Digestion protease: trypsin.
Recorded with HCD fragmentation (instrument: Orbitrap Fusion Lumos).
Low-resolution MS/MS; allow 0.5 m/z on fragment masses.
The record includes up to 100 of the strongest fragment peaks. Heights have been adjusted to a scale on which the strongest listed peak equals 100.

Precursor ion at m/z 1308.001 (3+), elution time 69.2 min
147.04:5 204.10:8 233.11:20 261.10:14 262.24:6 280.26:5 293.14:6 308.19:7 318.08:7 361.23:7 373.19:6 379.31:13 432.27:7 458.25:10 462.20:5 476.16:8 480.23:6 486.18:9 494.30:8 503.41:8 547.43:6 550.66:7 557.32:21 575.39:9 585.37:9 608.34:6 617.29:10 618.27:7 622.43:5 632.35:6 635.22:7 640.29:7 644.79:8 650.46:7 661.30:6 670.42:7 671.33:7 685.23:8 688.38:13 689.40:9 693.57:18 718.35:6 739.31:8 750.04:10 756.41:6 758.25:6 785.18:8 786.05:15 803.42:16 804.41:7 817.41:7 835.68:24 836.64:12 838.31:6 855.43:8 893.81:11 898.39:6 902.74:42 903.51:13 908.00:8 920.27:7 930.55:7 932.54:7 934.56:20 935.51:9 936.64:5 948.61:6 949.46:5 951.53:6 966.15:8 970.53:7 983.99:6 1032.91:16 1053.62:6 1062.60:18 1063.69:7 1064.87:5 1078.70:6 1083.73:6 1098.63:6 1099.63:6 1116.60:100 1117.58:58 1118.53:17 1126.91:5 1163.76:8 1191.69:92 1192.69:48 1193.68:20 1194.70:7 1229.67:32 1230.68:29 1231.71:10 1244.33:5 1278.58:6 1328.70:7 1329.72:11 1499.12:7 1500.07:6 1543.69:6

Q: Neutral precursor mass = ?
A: Taking the proton mass 1.00728 off the m/z and then multiplying by 3 gives 3920.981 Da.

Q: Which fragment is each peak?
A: {"y3+": 361.23, "y4+": 432.27, "y5+": 503.41, "y6+": 617.29, "y7+": 803.42, "y8+": 932.54, "y10+": 1116.60, "y11+": 1229.67, "y12+": 1328.70, "y17++": 902.74, "y18++": 983.99, "y19++": 1032.91, "b4+": 373.19, "b6+": 585.37, "b9+": 934.56, "b10+": 1062.60, "b11+": 1191.69, "b12++": 644.79, "b13++": 693.57, "b14++": 750.04, "y10-H2O+": 1098.63, "a5+": 458.25, "a6+": 557.32, "a7+": 670.42, "a11+": 1163.76, "y7+ isotope": 804.41, "b9+ isotope": 935.51, "b10+ isotope": 1063.69, "y10+ isotope": 1117.58, "b11+ isotope": 1192.69, "y11+ isotope": 1230.68}

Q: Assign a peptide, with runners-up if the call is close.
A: GSEVLVLHVQEPPIATSTPYPYGGTVLPSEWNAAVDK
Conf.: very strong

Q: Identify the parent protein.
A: UspA domain-containing protein (A0A913Y3F6), residues 32 to 68.

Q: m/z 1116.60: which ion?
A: The identity of the m/z 1116.60 peak is y10+: the last 10 residues (PSEWNAAVDK), charge 1+.

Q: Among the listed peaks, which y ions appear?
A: y3, y4, y5, y6, y7, y8, y10, y11, y12, y17, y18 and y19.